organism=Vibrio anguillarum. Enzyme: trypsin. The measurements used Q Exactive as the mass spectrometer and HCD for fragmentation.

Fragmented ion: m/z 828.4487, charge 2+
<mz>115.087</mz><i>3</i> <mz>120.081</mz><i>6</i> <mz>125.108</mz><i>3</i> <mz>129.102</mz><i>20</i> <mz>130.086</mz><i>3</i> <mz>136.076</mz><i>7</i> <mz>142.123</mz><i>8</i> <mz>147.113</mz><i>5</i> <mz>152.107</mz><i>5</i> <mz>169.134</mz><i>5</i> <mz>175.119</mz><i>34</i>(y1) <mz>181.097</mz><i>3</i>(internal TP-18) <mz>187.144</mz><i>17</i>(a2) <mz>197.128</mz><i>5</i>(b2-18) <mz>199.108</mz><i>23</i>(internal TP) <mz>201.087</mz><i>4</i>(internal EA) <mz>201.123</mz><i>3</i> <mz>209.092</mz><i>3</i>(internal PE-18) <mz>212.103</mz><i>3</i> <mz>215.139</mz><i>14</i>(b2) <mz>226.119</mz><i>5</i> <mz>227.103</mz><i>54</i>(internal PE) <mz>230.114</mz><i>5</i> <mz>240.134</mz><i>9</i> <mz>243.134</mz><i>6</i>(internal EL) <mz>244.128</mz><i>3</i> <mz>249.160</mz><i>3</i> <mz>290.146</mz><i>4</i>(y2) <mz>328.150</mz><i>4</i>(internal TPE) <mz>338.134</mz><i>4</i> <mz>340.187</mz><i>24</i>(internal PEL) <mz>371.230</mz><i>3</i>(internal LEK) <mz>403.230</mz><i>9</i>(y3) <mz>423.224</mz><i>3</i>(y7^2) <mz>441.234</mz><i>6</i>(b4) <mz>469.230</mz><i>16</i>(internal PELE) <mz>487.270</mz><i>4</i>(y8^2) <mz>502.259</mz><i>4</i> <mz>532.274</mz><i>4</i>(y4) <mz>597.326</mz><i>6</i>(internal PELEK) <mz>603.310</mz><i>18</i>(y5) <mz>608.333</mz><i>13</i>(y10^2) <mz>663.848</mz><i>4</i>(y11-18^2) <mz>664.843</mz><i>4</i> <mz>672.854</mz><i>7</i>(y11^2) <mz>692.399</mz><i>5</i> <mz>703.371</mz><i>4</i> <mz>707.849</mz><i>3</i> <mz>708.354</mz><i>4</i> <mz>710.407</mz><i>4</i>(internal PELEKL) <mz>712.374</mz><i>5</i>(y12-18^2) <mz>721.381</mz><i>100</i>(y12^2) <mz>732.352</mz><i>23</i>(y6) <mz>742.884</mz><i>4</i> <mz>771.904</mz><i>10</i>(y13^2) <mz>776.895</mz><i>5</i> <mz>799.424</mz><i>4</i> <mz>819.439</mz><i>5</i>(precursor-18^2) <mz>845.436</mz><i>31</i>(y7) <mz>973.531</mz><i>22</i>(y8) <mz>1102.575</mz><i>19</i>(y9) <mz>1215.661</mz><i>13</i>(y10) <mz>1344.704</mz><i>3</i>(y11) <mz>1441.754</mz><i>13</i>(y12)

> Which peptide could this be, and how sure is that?
LTPELEKLEAELDR (confidence 99%)

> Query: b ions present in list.
b2 and b4.

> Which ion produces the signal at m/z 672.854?
The peak at m/z 672.854 is assigned to y11^2, which represents the last 11 residues (ELEKLEAELDR), charge 2+.

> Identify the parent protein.
Nucleoside diphosphate kinase regulator (rnk, A0A191W824), residues 27 to 40.